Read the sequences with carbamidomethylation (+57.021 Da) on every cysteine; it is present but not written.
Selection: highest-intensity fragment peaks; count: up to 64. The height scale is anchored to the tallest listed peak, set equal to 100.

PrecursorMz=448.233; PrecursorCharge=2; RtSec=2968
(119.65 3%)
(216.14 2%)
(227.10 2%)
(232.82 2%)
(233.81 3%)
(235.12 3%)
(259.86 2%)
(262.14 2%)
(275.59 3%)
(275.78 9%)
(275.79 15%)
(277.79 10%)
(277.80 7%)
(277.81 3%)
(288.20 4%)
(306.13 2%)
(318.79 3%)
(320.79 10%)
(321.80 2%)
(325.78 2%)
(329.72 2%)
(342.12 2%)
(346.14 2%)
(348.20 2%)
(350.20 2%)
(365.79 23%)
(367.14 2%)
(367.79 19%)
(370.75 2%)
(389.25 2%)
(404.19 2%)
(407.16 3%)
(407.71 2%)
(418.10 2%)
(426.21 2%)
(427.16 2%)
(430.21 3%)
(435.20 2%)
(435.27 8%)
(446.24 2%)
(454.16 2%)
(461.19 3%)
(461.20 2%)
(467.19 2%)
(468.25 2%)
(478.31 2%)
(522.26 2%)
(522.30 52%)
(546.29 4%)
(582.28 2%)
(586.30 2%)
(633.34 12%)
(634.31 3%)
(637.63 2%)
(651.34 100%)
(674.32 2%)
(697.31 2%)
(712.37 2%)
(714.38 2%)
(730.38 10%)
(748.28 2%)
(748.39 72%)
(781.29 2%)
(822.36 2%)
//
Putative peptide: FPESFLR (99%)
PTMs: none | Formula: C43H62N10O11 | Calculated monoisotopic mass: 894.4600 Da | Matched intensity: 57% | Source protein: Transducin-like enhancer protein 6 (TLE6, A0AAA9ST08) | Taxon: Bos taurus | Neutral mass: 894.451 Da
Labelled peaks: 227.10 is int. PE | 288.20 is y2 | 435.27 is y3 | 461.20 is b4 | 522.30 is y4 | 633.34 is y5-H2O | 634.31 is y5-NH3 | 651.34 is y5 | 730.38 is y6-H2O | 748.39 is y6

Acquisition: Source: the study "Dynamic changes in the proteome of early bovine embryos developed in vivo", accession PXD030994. The sample was sourced from Bos taurus. Embryo pools lysed, reduced, alkylated and Trypsin/LysC digested with PreOmics iST kit; one embryo-equivalent (~300 ng) on Aurora C18 nanoLC column, 120 min gradient, timsTOF Pro DDA-PASEF; spectral counting quantification. Protein cleavage by trypsin. The measurements were made on timsTOF Pro.